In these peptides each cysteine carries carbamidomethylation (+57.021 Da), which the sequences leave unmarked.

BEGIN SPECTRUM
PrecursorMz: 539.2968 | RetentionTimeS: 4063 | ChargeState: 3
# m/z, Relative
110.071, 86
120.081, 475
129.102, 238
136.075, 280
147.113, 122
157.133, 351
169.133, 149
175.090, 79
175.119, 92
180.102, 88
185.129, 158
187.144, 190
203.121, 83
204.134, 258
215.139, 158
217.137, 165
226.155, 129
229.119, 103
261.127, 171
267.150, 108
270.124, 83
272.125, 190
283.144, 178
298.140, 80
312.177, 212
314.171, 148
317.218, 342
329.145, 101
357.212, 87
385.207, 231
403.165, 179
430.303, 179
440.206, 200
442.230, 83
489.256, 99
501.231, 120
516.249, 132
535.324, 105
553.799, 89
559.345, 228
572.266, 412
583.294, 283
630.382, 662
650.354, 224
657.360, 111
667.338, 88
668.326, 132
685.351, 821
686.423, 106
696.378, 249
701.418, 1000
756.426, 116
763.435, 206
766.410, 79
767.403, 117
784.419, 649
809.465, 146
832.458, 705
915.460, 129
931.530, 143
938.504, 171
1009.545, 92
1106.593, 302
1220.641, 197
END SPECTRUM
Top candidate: DKQEALVMAAEIIGK (almost certain, 99%)
Precursor mass error: +2.1 ppm
Share of listed intensity explained: 58%
Bonds covered: 11 of 14
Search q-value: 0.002
Measured neutral mass: 1614.869 Da
Order not fixed by the main ion series: D1-E4
Ions assigned: 129.102: y1-18, 147.113: y1, 157.133: AL-28 internal, 185.129: AL internal, 204.134: y2, 272.125: AAE internal, 314.171: EAL internal, 317.218: y3, 329.145: QEA internal, 385.207: AAEI internal, 403.165: MAAE internal, 430.303: y4, 442.230: QEAL internal, 501.231: b4, 559.345: y5, 572.266: b5, 630.382: y6, 657.360: a6, 667.338: b6-18, 668.326: b6-17, 685.351: b6, 701.418: y7, 756.426: a7, 766.410: b7-18, 784.419: b7, 832.458: y8, 915.460: b8, 931.530: y9

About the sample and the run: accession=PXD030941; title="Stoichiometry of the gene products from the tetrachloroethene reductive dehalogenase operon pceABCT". Digestion enzyme: trypsin. Run on Orbitrap Exploris 480.